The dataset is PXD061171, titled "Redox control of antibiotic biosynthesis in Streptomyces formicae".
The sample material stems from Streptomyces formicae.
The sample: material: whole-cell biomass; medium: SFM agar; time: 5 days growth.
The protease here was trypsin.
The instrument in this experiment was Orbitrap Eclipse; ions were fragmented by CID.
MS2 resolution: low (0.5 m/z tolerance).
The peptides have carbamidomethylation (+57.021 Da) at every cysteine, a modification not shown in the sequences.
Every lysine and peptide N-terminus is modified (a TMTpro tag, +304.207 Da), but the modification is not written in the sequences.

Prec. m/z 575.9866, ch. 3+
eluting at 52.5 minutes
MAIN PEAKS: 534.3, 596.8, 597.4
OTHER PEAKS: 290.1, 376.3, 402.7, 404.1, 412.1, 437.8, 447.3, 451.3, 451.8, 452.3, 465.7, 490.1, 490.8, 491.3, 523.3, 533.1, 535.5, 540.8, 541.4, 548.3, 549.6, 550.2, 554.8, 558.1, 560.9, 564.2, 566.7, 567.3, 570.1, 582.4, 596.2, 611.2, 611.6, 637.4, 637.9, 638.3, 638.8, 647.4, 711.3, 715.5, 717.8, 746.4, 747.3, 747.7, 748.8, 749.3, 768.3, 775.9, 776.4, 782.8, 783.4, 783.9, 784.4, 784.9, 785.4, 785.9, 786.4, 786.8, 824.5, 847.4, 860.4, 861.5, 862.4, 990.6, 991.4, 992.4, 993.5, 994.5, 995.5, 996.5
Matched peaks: 451.3: y1 | 582.4: y2 | 490.8: y5^2 | 548.3: y6^2 | 596.8: y7^2 | 534.3: b2 | 746.4: b4 | 451.8: b5^2 | 638.3: b8^2 | 535.5: b2 M+1 | 747.3: b4 M+1
Top candidate: NDPDRLEMK
Reliability: confident
Mods: only the fixed ones | Molecular formula: C61[13C]14H126N16[15N]4O23S | Precursor mass error: +0.2 ppm | Explained intensity: 46% | Bonds covered: 6 of 8 | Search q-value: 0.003 | From protein: Large ribosomal subunit protein bL33 (rpmG, A0A291QE50) | Residues: 30-38 | Species: Streptomyces formicae